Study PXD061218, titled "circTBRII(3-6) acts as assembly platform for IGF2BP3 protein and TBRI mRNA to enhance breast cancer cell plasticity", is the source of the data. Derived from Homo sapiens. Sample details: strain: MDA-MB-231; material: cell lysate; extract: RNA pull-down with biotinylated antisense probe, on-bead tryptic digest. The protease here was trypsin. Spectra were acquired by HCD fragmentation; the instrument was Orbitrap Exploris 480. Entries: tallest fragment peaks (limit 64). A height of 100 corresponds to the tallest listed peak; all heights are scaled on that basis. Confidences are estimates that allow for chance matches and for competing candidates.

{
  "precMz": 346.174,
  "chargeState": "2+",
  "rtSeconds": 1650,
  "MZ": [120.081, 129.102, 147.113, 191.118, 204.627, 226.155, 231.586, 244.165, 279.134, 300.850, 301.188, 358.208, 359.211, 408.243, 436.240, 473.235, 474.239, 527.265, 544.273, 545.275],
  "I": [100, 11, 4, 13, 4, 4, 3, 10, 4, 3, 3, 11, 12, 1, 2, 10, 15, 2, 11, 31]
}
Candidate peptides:
#1 FADGGPK (0.99)
Molecular formula: C31H46N8O10
Monoisotopic mass: 690.3337 Da
Share of listed intensity explained: 70%
Bond coverage: 6 of 6
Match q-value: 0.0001
From protein: RNA-binding motif, single-stranded-interacting protein 2 (RBMS2, Q15434)
Protein positions: 217-223
Species: Homo sapiens
Neutral mass: 690.333 Da
Matched peaks: 120.08 is imm(F), 129.10 is y1-18, 147.11 is y1, 191.12 is a2, 226.16 is y2-18, 244.17 is y2, 301.19 is y3, 358.21 is y4, 473.24 is y5, 544.27 is y6